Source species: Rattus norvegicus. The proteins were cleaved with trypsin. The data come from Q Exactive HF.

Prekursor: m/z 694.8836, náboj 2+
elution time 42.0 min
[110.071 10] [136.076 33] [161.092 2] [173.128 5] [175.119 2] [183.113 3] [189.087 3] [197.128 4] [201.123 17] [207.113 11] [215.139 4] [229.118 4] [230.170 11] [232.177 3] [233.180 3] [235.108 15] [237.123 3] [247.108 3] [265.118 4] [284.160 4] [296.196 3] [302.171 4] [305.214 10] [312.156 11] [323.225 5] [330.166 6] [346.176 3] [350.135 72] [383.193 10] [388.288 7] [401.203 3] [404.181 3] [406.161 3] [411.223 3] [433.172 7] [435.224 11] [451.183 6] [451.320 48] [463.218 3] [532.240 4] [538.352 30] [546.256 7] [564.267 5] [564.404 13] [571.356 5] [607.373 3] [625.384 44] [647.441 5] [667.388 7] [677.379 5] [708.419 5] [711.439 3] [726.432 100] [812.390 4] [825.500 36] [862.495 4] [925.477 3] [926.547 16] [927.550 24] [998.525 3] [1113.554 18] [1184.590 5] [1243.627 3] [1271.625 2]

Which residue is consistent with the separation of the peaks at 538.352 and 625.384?
The residue matching the gap of 87.032 is serine (S), residue mass 87.032.

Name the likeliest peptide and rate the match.
YADITVTSSK(+304.21)
Posterior probability: 99%
Alternatives: none found

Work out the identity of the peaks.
[(136.076, "Y immonium"), (161.092, "int. TS-CO"), (173.128, "int. TV-CO"), (183.113, "int. TV-H2O"), (189.087, "int. TS"), (197.128, "int. IT-H2O"), (201.123, "int. TV"), (207.113, "a2"), (215.139, "int. IT"), (229.118, "int. DI"), (235.108, "b2"), (284.160, "int. TVT-H2O"), (302.171, "int. TVT"), (305.214, "intact tag"), (312.156, "int. DIT-H2O"), (330.166, "int. DIT"), (350.135, "b3"), (401.203, "int. ADIT"), (435.224, "a4"), (451.320, "y1"), (463.218, "b4"), (538.352, "y2"), (546.256, "b5-H2O"), (564.267, "b5"), (607.373, "y3-H2O"), (625.384, "y3"), (708.419, "y4-H2O"), (726.432, "y4"), (825.500, "y5"), (926.547, "y6")]

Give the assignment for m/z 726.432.
m/z 726.432 is labelled y4, which refers to the last 4 residues (TSSK), charge 1+.

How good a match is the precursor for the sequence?
Error +0.5 ppm vs. calculated m/z 694.8833.

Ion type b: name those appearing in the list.
b2, b3, b4 and b5.

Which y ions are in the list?
y1, y2, y3, y4, y5 and y6.